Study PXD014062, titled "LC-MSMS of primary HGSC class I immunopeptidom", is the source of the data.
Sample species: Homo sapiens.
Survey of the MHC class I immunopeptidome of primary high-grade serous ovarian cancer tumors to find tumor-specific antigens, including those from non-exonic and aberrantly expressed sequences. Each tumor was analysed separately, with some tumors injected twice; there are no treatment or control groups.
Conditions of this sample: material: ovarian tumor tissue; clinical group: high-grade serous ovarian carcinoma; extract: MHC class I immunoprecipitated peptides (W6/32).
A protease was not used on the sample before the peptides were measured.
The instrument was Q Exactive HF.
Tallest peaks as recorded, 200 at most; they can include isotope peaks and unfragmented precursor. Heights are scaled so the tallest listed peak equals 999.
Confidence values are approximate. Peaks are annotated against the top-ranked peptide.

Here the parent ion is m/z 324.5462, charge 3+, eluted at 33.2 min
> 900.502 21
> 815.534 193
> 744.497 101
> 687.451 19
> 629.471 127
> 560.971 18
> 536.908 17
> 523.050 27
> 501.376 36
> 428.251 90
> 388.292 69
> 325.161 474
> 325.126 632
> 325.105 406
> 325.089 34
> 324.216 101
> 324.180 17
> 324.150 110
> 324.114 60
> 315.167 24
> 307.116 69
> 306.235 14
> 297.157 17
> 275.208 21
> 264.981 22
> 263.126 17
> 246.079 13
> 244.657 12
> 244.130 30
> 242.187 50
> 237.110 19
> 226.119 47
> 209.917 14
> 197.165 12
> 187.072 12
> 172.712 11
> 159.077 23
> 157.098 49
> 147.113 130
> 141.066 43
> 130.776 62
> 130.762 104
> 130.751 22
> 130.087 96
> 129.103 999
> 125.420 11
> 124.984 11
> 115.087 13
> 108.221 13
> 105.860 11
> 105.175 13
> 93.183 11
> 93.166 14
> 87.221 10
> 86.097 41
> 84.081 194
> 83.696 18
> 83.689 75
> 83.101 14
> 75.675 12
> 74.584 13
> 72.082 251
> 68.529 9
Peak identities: 147.113: y1 +K, 275.208: y2 +K, 388.292: y3 +L, 501.376: y4 +I, 629.471: y5 +K, 744.497: y6 +D, 815.534: y7 +A, 157.098: b2 +GV, 130.087: y1-NH3, 129.103: a2, 159.077: internal AD-CO, 187.072: internal AD, 242.187: internal KI, 244.130: internal DK, 315.167: internal ADK, 428.251: internal ADKI, 72.082: imm V, 84.081: imm K-NH3, 86.097: imm L/I
Suggested sequence: GVADKILKK
Match confidence: 0.99
Modifications: none; Elemental formula: C44H82N12O12; Theoretical neutral mass: 970.6175 Da; Backbone bonds with an ion: 7 of 8; From protein: N-myc-interactor (NMI, Q13287); Organism: Homo sapiens; Order not fixed by the main ion series: G1-V2